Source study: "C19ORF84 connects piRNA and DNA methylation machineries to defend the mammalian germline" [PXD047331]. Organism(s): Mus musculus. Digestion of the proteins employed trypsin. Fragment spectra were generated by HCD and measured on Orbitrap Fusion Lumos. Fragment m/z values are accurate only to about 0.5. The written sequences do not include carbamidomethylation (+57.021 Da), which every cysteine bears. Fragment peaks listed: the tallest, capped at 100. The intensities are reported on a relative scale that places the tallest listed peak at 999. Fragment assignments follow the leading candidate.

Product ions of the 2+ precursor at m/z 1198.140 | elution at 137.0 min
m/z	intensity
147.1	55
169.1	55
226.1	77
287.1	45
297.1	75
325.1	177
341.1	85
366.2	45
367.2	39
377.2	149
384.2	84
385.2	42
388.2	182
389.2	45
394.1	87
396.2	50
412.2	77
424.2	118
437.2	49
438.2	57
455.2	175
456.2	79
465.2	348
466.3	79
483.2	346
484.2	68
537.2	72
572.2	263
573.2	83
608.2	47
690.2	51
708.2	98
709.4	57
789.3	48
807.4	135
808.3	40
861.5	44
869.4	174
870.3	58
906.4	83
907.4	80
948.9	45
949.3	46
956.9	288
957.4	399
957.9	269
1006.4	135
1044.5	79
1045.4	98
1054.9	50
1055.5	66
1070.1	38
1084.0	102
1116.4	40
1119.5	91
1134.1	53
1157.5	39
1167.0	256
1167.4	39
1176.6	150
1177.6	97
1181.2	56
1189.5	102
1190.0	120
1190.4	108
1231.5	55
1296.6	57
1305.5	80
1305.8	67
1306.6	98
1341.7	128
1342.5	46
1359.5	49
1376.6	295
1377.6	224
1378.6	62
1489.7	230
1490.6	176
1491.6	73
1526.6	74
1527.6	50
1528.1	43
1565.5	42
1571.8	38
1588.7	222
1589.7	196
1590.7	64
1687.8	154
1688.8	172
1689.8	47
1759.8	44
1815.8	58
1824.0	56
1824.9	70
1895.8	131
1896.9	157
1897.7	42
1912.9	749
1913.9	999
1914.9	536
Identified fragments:
388.2 → y4+
572.2 → y6+ +PS
869.4 → y9+ +PSL
1006.4 → y10+ +H
1119.5 → y11+ +L
1176.6 → y12+ +G
1305.5 → y13+ +E
1376.6 → y14+ +A
1489.7 → y15+ +I
1588.7 → y16+ +V
1687.8 → y17+ +V
1815.8 → y19+ +GA
1912.9 → y20+ +P
957.4 → y20++
1054.9 → y22++ +PV
1084.0 → y23++ +G
287.1 → b4+
384.2 → b5+ +P
483.2 → b6+ +V
708.2 → b9+ +PGA
807.4 → b10+ +V
906.4 → b11+ +V
1526.6 → b17+
1824.0 → b20+ +PSL
1359.5 → y14-NH3+
1571.8 → y16-NH3+
465.2 → b6-H2O+
690.2 → b9-H2O+
789.3 → b10-H2O+
455.2 → a6+
1190.0 → parent-NH3++
389.2 → y4+ M+1
466.3 → b6-H2O+ M+1
484.2 → b6+ M+1
573.2 → y6+ M+1
709.4 → b9+ M+1
808.3 → b10+ M+1
870.3 → y9+ M+1
1177.6 → y12+ M+1
1377.6 → y14+ M+1
1490.6 → y15+ M+1
1527.6 → b17+ M+1
1589.7 → y16+ M+1
1688.8 → y17+ M+1
1824.9 → b20+ M+1
1913.9 → y20+ M+1
Best match: ASAGPVPGAVVIAEGLHPSLPSPTGN - near certain, 99%
Molecular formula: C106H171N29O34
Monoisotopic mass: 2394.2543 Da
Matched intensity: 61%
Bond coverage: 16 of 25
Protein match: TBC1 domain family member 10B (Tbc1d10b, Q8BHL3)
Protein positions: 672-697
Species: Mus musculus
Neutral mass: 2394.265 Da
Peptide ends: one end was not made by the enzyme
Order taken from the database: A1-A3, G8-A9, P18-L20, P21-S22, P23-N26